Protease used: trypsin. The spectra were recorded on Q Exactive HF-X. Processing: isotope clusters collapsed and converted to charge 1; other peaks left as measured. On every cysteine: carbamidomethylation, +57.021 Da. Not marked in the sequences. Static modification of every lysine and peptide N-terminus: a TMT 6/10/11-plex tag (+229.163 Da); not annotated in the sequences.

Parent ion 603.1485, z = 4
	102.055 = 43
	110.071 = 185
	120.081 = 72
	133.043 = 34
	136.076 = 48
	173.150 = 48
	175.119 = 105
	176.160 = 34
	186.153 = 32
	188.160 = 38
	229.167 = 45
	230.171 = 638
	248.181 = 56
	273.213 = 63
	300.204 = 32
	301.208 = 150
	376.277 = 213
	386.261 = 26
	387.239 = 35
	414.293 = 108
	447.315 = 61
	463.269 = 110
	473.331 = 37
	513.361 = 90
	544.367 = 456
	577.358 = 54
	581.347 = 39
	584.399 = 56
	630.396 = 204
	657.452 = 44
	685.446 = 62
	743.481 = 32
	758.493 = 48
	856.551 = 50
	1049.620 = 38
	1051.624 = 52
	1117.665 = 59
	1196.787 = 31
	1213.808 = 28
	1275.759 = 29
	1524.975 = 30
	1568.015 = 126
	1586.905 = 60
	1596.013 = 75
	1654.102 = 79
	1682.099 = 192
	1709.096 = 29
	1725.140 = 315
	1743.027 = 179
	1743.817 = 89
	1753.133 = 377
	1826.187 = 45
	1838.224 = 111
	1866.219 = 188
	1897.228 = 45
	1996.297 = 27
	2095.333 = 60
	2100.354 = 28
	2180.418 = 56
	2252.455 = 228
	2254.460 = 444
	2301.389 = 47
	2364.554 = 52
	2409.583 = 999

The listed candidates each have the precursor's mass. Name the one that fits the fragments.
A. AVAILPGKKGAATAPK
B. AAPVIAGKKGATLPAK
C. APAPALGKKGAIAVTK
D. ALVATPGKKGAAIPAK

Candidate D. Totals of matched b and y ions: 7 for A, 8 for B, 2 for C and 19 for D.

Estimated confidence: 99%
Peak annotations: 376.28 y1 | 447.32 y2 | 544.37 y3 | 657.45 y4 | 856.55 y7 | 1213.81 y8 | 1725.14 y11 | 1826.19 y12 | 1897.23 y13 | 1996.30 y14 | 301.21 b1 | 414.29 b2 | 513.36 b3 | 584.40 b4 | 685.45 b5 | 1196.79 b8 | 1682.10 b11 | 1753.13 b12 | 1866.22 b13 | 273.21 a1 | 1654.10 a11 | 1838.22 a13 | 2409.58 prec | 230.17 cleaved tag